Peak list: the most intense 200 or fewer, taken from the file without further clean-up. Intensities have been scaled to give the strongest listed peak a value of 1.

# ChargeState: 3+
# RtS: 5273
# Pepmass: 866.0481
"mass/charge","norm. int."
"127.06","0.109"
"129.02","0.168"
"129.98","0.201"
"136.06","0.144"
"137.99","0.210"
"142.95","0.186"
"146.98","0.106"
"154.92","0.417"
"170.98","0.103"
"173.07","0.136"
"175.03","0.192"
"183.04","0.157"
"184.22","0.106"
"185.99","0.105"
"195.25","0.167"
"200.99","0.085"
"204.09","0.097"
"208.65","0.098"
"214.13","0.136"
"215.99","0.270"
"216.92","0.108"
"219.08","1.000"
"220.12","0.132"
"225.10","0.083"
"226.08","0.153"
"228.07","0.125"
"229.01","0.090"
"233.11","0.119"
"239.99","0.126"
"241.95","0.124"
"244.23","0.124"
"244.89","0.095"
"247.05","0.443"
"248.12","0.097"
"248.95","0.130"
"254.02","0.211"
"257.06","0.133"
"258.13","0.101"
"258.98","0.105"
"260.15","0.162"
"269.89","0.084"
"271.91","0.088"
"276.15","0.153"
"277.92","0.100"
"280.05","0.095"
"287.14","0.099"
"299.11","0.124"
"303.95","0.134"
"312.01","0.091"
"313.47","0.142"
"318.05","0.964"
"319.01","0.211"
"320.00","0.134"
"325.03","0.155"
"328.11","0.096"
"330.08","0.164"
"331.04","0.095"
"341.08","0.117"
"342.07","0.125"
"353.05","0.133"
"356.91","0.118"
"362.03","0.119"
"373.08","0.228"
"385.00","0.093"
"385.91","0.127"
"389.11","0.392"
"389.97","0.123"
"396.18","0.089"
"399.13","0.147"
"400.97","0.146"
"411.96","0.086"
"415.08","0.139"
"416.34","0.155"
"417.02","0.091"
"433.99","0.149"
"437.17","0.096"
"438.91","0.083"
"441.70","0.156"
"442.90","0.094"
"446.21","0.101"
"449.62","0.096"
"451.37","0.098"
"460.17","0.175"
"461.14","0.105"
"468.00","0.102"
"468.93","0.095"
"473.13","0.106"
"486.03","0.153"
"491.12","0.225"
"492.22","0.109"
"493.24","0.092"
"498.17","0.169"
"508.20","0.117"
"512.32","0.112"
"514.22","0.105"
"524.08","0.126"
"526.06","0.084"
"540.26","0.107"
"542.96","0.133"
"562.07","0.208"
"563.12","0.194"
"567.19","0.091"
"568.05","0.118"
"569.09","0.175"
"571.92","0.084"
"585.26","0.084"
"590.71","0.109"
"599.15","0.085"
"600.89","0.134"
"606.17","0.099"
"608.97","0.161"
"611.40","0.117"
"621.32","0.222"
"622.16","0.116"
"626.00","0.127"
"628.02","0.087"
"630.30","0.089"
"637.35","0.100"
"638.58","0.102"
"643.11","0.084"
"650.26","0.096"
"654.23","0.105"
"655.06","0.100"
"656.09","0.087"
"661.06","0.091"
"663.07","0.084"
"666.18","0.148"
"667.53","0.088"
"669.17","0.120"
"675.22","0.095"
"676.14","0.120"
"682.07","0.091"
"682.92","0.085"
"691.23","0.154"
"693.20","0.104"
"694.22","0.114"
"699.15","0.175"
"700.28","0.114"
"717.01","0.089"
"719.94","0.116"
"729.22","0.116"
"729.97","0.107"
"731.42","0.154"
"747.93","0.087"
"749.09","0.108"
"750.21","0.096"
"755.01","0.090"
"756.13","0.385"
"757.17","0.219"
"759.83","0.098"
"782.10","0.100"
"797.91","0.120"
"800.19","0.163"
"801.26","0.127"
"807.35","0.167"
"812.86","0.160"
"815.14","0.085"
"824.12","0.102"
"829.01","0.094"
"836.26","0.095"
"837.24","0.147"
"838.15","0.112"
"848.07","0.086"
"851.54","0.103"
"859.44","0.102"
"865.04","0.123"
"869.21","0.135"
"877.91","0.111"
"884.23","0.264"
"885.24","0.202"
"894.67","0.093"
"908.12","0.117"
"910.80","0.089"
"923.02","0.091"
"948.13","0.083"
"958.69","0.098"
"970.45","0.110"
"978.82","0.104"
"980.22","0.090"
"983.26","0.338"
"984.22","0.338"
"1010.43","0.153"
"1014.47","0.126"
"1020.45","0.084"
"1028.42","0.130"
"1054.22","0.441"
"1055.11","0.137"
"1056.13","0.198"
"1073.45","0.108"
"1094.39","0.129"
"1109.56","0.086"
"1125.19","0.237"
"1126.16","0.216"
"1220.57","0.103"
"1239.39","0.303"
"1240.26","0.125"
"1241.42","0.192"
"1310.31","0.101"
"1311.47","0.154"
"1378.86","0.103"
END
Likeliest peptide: MAAAAAAAGDSDSWDADAFSVEDPVR (confidence 90%)
PTMs: none
Intensity explained: 1%
Backbone bonds with an ion: 1 of 25
Protein match: Eukaryotic translation initiation factor 3 subunit J (EIF3J, O75822)
Location: 1-26
Protein's organism: Homo sapiens
Residues the ladder does not order: M1-A5, A6-R26
Ion assignments:
mz,ion
175.03,y_1 or a_2
416.34,b_5

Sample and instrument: The sample under study is from Homo sapiens. Sample details: run type: fraction series; material: subcutaneous adipose tissue; fraction: gel slice 1. The digestion used trypsin. The instrument in this experiment was Orbitrap Fusion Lumos. MS2 resolution: low (0.5 m/z tolerance).